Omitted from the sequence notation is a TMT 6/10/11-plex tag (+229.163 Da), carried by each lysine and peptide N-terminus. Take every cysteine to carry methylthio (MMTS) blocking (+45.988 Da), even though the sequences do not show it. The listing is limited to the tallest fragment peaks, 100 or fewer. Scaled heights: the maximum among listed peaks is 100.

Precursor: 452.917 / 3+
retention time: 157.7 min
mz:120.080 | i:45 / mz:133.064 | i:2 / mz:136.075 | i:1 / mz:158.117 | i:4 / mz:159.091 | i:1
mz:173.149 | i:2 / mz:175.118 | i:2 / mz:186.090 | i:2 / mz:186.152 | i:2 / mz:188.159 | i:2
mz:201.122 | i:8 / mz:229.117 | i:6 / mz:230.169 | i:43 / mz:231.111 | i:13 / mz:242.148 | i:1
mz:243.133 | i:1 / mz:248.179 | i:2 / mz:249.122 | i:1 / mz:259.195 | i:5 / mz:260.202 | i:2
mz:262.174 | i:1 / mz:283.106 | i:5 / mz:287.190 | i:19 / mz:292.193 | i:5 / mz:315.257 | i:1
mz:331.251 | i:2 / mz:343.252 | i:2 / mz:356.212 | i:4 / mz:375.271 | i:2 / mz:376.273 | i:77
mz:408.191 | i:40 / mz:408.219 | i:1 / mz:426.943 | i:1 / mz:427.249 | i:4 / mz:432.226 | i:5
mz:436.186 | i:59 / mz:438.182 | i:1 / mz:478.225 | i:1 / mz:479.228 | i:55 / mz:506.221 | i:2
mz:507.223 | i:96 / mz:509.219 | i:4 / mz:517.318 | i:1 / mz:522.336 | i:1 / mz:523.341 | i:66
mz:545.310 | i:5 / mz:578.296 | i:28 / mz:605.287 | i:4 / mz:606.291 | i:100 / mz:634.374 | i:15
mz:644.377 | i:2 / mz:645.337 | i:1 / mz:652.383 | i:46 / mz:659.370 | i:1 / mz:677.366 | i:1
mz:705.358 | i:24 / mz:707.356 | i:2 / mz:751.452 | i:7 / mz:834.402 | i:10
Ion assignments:
376.27 → y1 +K
523.34 → y2 +F
262.17 → y2++
652.38 → y3 +E
751.45 → y4 +V
287.19 → b1 +G
436.19 → b2 +C
507.22 → b3 +A
606.29 → b4 +V
705.36 → b5 +V
834.40 → b6 +E
634.37 → y3-H2O
259.20 → a1
408.19 → a2
479.23 → a3
578.30 → a4
677.37 → a5
201.12 → int VE-CO
229.12 → int VE
120.08 → immonium F
230.17 → cleaved tag
Sequences that fit:
1) GCAVVEFK: 0.99
Modifications: only the fixed ones | Calculated monoisotopic mass: 1355.7347 Da | Bond coverage: 7 of 7 | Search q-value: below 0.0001 | Measured neutral mass: 1355.729 Da

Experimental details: The study's record names Mus musculus and Rattus norvegicus. The study asks how soluble guanylyl cyclase (GC1) alpha subunit transfers nitrosothiols to other proteins (transnitrosation) under oxidative stress, including to oxidized thioredoxin 1 and RhoA. Cysteine S-nitrosation targets were identified by TMT-labelled quantitative proteomics with biotin-switch enrichment of modified peptides. The proteins had been digested by trypsin. Data acquired on Q Exactive HF.